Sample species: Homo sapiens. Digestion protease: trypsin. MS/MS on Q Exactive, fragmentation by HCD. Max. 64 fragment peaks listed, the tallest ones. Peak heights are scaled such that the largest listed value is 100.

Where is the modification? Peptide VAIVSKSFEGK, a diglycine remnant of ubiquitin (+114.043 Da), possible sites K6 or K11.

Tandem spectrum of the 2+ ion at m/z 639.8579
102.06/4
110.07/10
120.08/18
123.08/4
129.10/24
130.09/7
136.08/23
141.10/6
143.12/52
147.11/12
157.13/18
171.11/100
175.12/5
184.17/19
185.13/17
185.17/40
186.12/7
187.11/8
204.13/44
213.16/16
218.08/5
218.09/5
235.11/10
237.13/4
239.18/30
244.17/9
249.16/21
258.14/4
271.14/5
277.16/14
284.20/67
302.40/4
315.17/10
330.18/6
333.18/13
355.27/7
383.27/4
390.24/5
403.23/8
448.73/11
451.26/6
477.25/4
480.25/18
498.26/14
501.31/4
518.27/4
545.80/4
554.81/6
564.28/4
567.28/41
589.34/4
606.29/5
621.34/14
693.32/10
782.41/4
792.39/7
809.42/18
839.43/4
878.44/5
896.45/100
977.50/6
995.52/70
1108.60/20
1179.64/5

site: K6 | peptide: VAIVSK[GG]SFEGK. Evidence: y2 at 204.13, y4 at 480.25 and y5 at 567.28. Fits K6. Does not fit K11.

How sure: 0.99
Annotation: 147.11 (y1), 204.13 (y2), 333.18 (y3), 480.25 (y4), 567.28 (y5), 809.42 (y6), 896.45 (y7), 448.73 (y7++), 995.52 (y8), 498.26 (y8++), 1108.60 (y9), 554.81 (y9++), 1179.64 (y10), 171.11 (b2), 284.20 (b3), 383.27 (b4), 129.10 (y1-H2O), 130.09 (y1-NH3), 186.12 (y2-H2O), 187.11 (y2-NH3), 315.17 (y3-H2O), 792.39 (y6-NH3), 878.44 (y7-H2O), 977.50 (y8-H2O), 545.80 (y9-H2O++), 143.12 (a2), 355.27 (a4), 157.13 (int. AI-CO), 185.13 (int. AI), 185.17 (int. IV-CO), 213.16 (int. IV), 235.11 (int. SF), 330.18 (int. SK[GG]), 477.25 (int. K[GG]SF), 564.28 (int. SK[GG]SF), 606.29 (int. K[GG]SFE), 102.06 (imm. E), 120.08 (imm. F)